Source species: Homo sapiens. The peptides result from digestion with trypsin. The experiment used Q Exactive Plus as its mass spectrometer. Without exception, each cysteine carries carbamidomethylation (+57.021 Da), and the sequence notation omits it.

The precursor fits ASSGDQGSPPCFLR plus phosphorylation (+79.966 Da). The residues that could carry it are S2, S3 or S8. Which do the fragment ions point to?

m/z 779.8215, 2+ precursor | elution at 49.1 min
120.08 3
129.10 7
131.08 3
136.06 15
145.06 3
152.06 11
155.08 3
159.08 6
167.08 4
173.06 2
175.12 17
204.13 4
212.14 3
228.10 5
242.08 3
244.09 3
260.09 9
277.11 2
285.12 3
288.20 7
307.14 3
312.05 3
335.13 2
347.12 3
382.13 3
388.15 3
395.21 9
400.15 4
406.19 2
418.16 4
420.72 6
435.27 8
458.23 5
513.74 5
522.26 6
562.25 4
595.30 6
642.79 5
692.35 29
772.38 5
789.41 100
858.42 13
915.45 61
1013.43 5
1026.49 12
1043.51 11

It is on S8, making the peptide ASSGDQGS[Phospho]PPCFLR. When tested against b5+ at 418.16 and y8+ at 1013.43, the placement at S8 holds and the placement at S3 does not. The site that agrees with b2+ at 159.08, b5+ at 418.16 and y8+ at 1013.43 is S8 and not S2.

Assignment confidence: 0.99
Peaks accounted for: 789.41 y6+, 915.45 y8-H3PO4+, 692.35 y5+, 175.12 y1+, 858.42 y7-H3PO4+, 1043.51 y9-H3PO4+, 260.09 int SGD, 435.27 y3+, 288.20 y2+, 595.30 y4+, 159.08 b2+, 522.26 y9-H3PO4++, 1013.43 y8+, 772.38 y6-NH3+, 458.23 y8-H3PO4++, 228.10 b3-H2O+, 418.16 b5+, 400.15 b5-H2O+, 347.12 int SSGD, 244.09 int DQ, 242.08 int SGD-H2O, 131.08 a2+, 388.15 int SGDQ, 120.08 immonium F, 285.12 b4-H2O+, 145.06 int SG, 173.06 int GD